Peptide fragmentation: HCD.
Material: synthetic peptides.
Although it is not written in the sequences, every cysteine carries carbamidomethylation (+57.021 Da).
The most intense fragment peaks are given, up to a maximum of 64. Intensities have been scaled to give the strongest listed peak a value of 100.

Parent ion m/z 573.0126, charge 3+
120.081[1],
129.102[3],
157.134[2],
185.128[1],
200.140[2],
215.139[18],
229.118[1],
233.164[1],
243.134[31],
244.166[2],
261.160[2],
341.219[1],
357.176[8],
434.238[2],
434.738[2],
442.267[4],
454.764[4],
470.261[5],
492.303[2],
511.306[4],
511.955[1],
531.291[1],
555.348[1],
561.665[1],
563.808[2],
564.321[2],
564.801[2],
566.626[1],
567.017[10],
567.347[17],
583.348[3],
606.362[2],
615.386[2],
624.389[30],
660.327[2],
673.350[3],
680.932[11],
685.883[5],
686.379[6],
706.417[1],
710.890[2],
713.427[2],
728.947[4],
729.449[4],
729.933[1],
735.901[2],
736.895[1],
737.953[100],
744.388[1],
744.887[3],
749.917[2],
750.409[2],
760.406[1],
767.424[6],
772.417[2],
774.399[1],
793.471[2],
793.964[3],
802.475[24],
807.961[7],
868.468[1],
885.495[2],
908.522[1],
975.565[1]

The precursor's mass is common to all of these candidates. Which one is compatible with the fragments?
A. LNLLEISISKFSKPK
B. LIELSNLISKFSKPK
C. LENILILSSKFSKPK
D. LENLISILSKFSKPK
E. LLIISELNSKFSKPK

Candidate C. Number of matched b and y ions: 6 for A, 3 for B, 13 for C, 10 for D and 3 for E.

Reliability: firm, 99%
Peak identities:
  244.166 y2
  606.362 y5
  908.522 y8
  454.764 y8++
  511.306 y9++
  624.389 y11++
  680.932 y12++
  737.953 y13++
  492.303 y13+++
  802.475 y14++
  243.134 b2
  357.176 b3
  470.261 b4
  583.348 b5
  129.102 y1-H2O
  442.267 y4-NH3
  615.386 y11-H2O++
  728.947 y13-H2O++
  793.471 y14-H2O++
  793.964 y14-NH3++
  215.139 a2
  555.348 a5
  341.219 int(NIL)
  120.081 imm. F
  729.449 y13-H2O++ 13C